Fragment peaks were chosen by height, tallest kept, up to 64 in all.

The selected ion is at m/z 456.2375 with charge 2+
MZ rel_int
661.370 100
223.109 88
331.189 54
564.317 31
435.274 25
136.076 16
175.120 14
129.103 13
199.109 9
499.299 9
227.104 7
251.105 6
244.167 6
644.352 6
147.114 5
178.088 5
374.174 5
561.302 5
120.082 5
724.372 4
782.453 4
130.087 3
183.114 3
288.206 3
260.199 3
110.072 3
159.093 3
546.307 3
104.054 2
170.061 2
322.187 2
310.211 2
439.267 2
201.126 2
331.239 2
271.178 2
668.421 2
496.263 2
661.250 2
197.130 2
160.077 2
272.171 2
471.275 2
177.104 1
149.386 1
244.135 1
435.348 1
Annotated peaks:
175.120	y1+ +R
288.206	y2+ +L
435.274	y3+ +F
564.317	y4+ +E
661.370	y5+ +P
331.189	y5++
251.105	b2+ +SY
271.178	y2-NH3+
546.307	y4-H2O+
322.187	y5-H2O++
223.109	a2+
199.109	internal-PE-CO
227.104	internal-PE
374.174	internal-PEF
120.082	Imm-F
136.076	Imm-Y
Candidates, best first:
1. SYPEFLR - very high
PTMs: none; Theoretical neutral mass: 910.4549 Da; Mass error: +6.1 ppm; Cleavages seen: 5 of 6; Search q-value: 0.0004; Protein match: Chemotaxis receptor methyltransferase CheR, N-terminal (DEACI_4018, A0A8S0Y4S7); Location: 56-62; Protein's organism: Acididesulfobacillus acetoxydans; Neutral mass: 910.460 Da; Residues the ladder does not order: S1-Y2

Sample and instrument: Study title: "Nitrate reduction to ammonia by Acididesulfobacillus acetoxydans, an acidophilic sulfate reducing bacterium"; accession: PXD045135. Taxonomy: Acididesulfobacillus acetoxydans. Experimental condition: strain: DSM 29876; material: cells; medium: anoxic basal medium with glycerol and yeast extract; time: mid-exponential phase; treatment: nitrate as electron acceptor (20 mM nitrate). Enzymatic digestion was performed using trypsin. Tandem mass spectra were obtained on Orbitrap Exploris 480 by means of HCD fragmentation.